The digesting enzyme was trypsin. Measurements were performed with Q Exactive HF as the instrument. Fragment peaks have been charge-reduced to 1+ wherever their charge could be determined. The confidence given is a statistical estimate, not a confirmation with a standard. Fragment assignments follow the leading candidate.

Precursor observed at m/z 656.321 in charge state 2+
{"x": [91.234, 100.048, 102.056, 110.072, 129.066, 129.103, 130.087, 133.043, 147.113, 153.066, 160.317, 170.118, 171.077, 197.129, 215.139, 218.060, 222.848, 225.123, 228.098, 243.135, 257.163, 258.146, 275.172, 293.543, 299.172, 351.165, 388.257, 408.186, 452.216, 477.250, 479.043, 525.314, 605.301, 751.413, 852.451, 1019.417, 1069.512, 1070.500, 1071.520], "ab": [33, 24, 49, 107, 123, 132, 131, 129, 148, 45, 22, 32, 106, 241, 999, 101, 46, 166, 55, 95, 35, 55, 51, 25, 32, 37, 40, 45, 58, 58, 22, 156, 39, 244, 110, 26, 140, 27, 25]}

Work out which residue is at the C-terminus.
Lysine (K)

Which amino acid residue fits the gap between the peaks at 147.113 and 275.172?
Observed 128.059, residue mass 128.059, matched to glutamine (Q).

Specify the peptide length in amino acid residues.
The peptide is 11 residues long.

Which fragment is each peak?
147.113 (y1), 275.172 (y2), 388.257 (y3), 525.314 (y4), 751.413 (y6), 852.451 (y7), 1069.512 (y9), 243.135 (b2), 129.103 (y1-H2O), 130.087 (y1-NH3), 257.163 (y2-H2O), 258.146 (y2-NH3), 225.123 (b2-H2O), 102.056 (a1), 215.139 (a2), 218.060 (internal-GC[Carbamidomethyl]), 477.250 (internal-PEHL), 605.301 (internal-PEHLQ), 110.072 (imm. H), 133.043 (imm. C(cam))

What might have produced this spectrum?
EIGC[Carbamidomethyl]TPEHLQK [confident, 99%]

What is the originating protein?
fumarate reductase (NADH) (SMACR_05782, A0A8S8ZKZ3), residues 346 to 356.

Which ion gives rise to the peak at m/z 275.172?
For m/z 275.172, the assignment is y2: the last 2 residues (QK), charge 1+.

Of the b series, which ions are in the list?
b2.